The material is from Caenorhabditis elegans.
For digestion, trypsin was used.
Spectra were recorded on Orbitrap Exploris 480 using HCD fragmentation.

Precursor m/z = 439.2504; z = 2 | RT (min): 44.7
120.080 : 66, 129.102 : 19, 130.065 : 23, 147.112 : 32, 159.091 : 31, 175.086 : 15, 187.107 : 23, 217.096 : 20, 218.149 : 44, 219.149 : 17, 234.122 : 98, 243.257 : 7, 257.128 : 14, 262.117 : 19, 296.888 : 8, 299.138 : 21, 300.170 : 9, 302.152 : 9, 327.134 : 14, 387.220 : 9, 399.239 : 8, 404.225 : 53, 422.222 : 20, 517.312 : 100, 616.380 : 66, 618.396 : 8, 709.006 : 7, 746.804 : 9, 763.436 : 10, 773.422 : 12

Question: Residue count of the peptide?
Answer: Length: 7 residues.

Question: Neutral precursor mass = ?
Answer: Multiplying (m/z − 1.00728) by 2 gives a neutral mass of 876.486 Da.

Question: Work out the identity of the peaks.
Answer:
ion	m/z
y1	147.11
y2	218.15
y3	404.23
y4	517.31
y5	616.38
b2	262.12
y1-H2O	129.10
a2	234.12
internal LW	300.17
internal VLW	399.24
F immonium	120.08
W immonium	159.09

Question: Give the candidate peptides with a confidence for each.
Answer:
1. NFVLWAK | almost certain

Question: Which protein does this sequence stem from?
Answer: Helicase ARIP4 (rad-54.l2, Q18241), residues 593 to 599.

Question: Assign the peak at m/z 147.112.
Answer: Ion y1 is the peak at m/z 147.112: the last residue (K), charge 1+.

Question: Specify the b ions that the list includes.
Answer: b2.

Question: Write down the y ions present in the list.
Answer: y1, y2, y3, y4 and y5.